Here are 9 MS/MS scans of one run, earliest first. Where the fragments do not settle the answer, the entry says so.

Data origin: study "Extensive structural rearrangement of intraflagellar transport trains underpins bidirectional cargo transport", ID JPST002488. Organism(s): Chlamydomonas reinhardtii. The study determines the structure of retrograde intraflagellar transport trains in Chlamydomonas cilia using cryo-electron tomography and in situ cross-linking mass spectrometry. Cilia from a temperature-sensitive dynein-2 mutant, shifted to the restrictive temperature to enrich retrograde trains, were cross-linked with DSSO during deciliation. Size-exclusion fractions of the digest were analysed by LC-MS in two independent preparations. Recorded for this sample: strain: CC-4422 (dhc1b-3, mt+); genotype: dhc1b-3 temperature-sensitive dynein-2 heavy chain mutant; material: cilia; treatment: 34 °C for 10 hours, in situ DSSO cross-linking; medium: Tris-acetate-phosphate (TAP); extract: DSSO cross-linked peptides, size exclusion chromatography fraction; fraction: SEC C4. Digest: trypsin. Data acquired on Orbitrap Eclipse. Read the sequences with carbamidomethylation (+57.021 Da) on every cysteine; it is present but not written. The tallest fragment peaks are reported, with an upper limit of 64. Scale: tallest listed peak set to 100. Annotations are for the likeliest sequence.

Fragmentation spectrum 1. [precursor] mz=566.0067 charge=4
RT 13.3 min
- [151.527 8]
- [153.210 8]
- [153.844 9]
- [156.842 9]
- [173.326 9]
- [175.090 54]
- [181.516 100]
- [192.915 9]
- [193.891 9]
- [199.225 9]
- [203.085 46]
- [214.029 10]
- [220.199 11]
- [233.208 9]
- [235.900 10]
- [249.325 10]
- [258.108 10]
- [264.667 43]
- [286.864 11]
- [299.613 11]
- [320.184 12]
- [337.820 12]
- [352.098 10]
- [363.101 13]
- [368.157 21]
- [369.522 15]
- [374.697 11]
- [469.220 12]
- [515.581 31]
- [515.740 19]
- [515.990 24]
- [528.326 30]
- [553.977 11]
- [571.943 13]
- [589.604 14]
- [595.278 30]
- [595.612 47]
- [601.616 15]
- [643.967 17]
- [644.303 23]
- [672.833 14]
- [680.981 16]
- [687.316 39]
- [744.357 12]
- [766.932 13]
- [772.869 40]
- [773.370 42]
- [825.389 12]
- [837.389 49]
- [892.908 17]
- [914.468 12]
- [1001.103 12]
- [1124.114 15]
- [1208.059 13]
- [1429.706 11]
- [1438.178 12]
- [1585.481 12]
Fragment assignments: 175.090 (a2), 203.085 (b2), 258.108 (internal EGA), 264.667 (y5^2), 320.184 (y6-H2O^2), 515.581 (y16^3), 528.326 (y5), 643.967 (y20^3), 644.303 (y20^3+i), 744.357 (y15^2), 772.869 (y16^2), 773.370 (y16^2+i), 837.389 (y17^2), 892.908 (y18-NH3^2), 914.468 (y9)
Possible identities:
1. AMEGAQEGGSDEGKGAEEPGAKR - highly likely
Molecular formula: C89H145N29O38S
Intensity explained: 39%
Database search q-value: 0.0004
Order not shown by the fragments: A1-M2, G4-Q6, G9-K14, G15-E18, P19-R23

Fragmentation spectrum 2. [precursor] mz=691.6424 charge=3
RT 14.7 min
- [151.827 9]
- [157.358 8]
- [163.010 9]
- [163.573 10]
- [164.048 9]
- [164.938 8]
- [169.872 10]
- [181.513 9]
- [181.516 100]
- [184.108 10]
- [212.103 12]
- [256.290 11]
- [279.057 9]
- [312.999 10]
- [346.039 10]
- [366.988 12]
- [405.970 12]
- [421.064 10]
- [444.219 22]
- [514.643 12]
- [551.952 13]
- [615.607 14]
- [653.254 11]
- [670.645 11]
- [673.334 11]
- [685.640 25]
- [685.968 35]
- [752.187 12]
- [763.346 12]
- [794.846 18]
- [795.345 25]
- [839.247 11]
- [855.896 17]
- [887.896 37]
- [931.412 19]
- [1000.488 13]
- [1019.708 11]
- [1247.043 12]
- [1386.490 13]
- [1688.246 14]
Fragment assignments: 184.108 (a2), 212.103 (b2), 444.219 (y4), 685.640 (p-H2O^3), 685.968 (p-NH3^3), 794.846 (y14^2), 795.345 (y14^2+i), 855.896 (y16-CH4SO^2), 887.896 (y16^2), 931.412 (y17^2)
Possible identities:
1. NPSSVAEEHSNKM[Oxidation]AMPGDR - less likely
2. NPSSVAEEHSNKMAM[Oxidation]PGDR - less likely
Too few site-determining ions to place the modification firmly.

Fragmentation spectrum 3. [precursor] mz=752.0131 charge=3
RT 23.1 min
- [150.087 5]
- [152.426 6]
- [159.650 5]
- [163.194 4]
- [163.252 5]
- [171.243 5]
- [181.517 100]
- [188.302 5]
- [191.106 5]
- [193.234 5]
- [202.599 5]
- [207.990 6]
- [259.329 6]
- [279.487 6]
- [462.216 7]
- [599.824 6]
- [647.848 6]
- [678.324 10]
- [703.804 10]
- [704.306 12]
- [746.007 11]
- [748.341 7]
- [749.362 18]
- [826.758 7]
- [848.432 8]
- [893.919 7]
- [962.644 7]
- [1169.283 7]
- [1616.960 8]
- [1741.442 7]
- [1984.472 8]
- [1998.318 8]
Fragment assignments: 678.324 (y5), 703.804 (b14^2), 704.306 (b14^2+i), 746.007 (p-H2O^3), 749.362 (y6), 848.432 (y7)
Possible identities:
1. KEASDSSETAQSNAVATCLER - about even

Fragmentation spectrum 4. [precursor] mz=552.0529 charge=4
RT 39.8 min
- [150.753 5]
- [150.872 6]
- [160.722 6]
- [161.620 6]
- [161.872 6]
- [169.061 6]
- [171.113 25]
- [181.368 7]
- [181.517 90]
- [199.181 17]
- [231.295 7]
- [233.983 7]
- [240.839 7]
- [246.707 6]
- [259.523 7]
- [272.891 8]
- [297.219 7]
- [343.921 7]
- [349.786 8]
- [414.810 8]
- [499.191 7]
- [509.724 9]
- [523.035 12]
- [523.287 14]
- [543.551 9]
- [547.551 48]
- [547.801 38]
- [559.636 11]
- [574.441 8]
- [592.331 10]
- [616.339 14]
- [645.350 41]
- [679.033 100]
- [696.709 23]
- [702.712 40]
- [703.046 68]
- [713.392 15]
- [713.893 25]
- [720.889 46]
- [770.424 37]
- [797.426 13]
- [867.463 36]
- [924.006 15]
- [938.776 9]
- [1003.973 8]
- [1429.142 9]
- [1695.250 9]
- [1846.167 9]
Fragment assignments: 171.113 (b2), 547.551 (p-H2O^4), 547.801 (p-NH3^4), 559.636 (y14^3), 616.339 (y16^3), 645.350 (y17^3), 679.033 (y18^3), 702.712 (y19^3), 703.046 (y19^3+i), 720.889 (y12^2), 770.424 (y13^2), 797.426 (y7), 867.463 (y15^2), 924.006 (y16^2)
Possible identities:
1. VATSLGHVSLTWRPVPTNNR - highly likely
Molecular formula: C97H157N31O28
Intensity explained: 57%
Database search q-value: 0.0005
Order not shown by the fragments: S9-R13, P14-R20

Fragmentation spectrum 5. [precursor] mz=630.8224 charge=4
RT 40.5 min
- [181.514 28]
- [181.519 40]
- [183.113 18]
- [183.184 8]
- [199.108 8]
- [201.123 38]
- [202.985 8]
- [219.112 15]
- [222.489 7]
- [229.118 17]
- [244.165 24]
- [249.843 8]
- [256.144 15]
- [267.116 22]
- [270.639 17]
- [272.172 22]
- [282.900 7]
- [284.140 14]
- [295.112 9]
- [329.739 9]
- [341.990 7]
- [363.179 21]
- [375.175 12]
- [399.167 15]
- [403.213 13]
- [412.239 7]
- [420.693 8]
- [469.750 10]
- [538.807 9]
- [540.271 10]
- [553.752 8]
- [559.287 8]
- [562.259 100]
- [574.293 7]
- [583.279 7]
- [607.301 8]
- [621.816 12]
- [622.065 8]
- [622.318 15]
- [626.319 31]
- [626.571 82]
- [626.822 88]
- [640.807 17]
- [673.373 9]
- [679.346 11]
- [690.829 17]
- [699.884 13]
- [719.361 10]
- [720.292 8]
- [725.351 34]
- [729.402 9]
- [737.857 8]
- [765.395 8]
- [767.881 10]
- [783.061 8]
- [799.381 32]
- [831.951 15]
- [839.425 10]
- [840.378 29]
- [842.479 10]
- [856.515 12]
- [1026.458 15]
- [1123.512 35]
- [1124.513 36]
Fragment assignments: 201.123 (a2), 229.118 (b2), 256.144 (internal PW-CO), 270.639 (y4^2), 272.172 (y2), 284.140 (internal PW), 363.179 (y7^2), 375.175 (y10^3), 399.167 (internal PWD), 403.213 (y3), 412.239 (b7-H2O^2), 420.693 (y8^2), 469.750 (b8-H2O^2), 540.271 (y4), 562.259 (y10^2), 583.279 (b5-NH3), 626.319 (p-H2O^4), 626.571 (p-NH3^4), 626.822 (p-NH3^4+i), 690.829 (y13^2), 725.351 (y7), 831.951 (b15-H2O^2), 840.378 (y8), 1026.458 (y9), 1123.512 (y10), 1124.513 (y10+i)
Possible identities:
1. EVEKNKLDLATGVPWDGGAHMPR - highly likely
Molecular formula: C110H174N32O34S
Intensity explained: 60%
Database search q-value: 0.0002
Order not shown by the fragments: E1-V2, E3-A10, T11-V13, G17-A19, P22-R23

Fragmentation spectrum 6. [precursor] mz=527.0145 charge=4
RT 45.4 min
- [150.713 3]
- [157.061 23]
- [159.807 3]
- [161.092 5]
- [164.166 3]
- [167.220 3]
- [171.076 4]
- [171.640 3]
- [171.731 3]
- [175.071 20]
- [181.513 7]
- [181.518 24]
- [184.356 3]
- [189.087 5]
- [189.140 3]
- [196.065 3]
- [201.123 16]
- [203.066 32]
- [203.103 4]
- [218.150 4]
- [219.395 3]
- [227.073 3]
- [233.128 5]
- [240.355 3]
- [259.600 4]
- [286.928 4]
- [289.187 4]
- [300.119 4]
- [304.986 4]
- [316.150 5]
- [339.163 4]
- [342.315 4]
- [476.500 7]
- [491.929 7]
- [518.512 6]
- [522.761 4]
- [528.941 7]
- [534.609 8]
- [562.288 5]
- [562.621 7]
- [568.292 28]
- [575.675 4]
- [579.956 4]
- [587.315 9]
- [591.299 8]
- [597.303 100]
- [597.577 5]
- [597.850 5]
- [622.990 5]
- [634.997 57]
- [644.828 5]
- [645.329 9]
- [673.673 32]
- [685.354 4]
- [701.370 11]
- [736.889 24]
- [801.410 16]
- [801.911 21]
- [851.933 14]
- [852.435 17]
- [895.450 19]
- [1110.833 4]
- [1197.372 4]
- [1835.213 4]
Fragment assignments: 161.092 (internal ST-CO), 171.076 (internal ST-H2O), 175.071 (a2), 189.087 (internal ST), 201.123 (y2-NH3), 203.066 (b2), 218.150 (y2), 289.187 (y3), 316.150 (b3), 476.500 (y18^4), 522.761 (p-NH3^4), 534.609 (y15^3), 568.292 (y16^3), 587.315 (y11^2), 597.303 (y17^3), 634.997 (y18^3), 644.828 (y12^2), 701.370 (y13^2), 736.889 (y14^2), 801.410 (y15^2), 801.911 (y15^2+i), 851.933 (y16^2), 852.435 (y16^2+i), 895.450 (y17^2)
Possible identities:
1. SDISTEALDKAREEAEAAAK - almost certain
Molecular formula: C86H145N25O36
Intensity explained: 64%
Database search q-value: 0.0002
Order not shown by the fragments: S1-D2, K10-A17, A19-K20

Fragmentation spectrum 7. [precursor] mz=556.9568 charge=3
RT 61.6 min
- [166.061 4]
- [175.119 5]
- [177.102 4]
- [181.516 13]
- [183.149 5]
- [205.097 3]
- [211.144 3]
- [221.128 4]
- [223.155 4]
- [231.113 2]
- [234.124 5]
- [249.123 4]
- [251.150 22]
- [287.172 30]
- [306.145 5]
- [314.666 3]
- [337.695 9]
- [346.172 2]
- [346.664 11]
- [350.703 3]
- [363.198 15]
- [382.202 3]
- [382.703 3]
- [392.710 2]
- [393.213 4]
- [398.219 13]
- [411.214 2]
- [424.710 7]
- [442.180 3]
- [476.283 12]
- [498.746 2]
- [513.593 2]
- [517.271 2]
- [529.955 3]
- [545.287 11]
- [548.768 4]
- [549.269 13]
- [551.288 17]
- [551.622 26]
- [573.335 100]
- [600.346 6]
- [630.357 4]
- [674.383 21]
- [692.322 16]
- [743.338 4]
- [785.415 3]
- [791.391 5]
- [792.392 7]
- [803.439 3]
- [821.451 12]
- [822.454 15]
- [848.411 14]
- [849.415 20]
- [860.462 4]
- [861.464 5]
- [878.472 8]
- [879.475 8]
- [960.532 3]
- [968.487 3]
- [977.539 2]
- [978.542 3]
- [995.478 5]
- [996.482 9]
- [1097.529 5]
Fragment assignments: 175.119 (y1), 177.102 (internal GF-CO), 183.149 (internal PL-CO), 205.097 (internal GF), 211.144 (internal PL), 221.128 (internal FT-CO), 223.155 (a2), 231.113 (internal FT-H2O), 249.123 (internal FT), 251.150 (b2), 287.172 (y5^2), 306.145 (internal GFT), 337.695 (y6^2), 346.172 (y3-NH3), 346.664 (b5^2), 363.198 (y3), 398.219 (b3), 424.710 (b7^2), 442.180 (internal FFM[Oxidation]), 476.283 (y4), 545.287 (b4), 548.768 (b9^2), 573.335 (y5), 674.383 (y6), 692.322 (b5), 791.391 (b6), 803.439 (y7-H2O), 821.451 (y7), 848.411 (b7), 860.462 (y8-H2O), 878.472 (y8), 879.475 (y8+i), 977.539 (y9), 978.542 (y9+i), 995.478 (b8)
Possible identities:
1. LHFFM[Oxidation]VGFTPLTSR - almost certain
Molecular formula: C79H117N19O19S
Intensity explained: 66%
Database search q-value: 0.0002
Order not shown by the fragments: L1-H2, T12-S13

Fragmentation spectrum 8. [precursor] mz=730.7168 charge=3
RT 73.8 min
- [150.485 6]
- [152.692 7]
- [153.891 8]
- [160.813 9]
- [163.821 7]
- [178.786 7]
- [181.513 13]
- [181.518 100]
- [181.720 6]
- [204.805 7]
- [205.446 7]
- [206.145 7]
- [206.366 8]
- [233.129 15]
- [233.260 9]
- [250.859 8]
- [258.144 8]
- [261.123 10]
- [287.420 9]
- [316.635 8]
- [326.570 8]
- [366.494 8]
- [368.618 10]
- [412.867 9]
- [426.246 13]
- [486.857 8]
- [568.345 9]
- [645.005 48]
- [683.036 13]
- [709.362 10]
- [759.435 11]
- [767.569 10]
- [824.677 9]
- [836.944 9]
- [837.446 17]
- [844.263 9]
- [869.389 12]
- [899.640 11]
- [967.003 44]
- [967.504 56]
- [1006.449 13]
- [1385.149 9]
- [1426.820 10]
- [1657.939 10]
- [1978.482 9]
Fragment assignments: 258.144 (b3), 426.246 (y4), 645.005 (y17^3), 709.362 (y7), 836.944 (y15^2), 837.446 (y15^2+i), 869.389 (y8), 967.003 (y17^2), 967.504 (y17^2+i), 1006.449 (y9)
Possible identities:
1. SGLPYLDLVLLHCPGEPGPR - highly likely
Molecular formula: C99H156N26O28S
Intensity explained: 36%
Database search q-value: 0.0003
Order not shown by the fragments: S1-L3, P4-Y5, L6-L11, P14-E16, P17-R20

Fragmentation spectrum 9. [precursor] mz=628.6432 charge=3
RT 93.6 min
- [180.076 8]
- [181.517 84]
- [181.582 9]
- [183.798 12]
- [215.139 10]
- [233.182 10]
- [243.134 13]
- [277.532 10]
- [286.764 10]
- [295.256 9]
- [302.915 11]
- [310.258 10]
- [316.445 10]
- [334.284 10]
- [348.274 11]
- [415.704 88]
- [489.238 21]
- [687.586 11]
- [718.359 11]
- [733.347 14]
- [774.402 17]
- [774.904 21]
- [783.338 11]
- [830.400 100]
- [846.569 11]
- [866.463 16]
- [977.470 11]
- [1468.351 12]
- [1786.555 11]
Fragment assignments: 215.139 (a2), 243.134 (b2), 415.704 (y8^2), 489.238 (y9^2), 733.347 (y7), 830.400 (y8), 977.470 (y9)
Possible identities:
1. ELSMFSVLFPGDASLDR - highly likely
Molecular formula: C84H130N20O27S
Intensity explained: 44%
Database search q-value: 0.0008
Order not shown by the fragments: E1-L2, S3-L8, G11-R17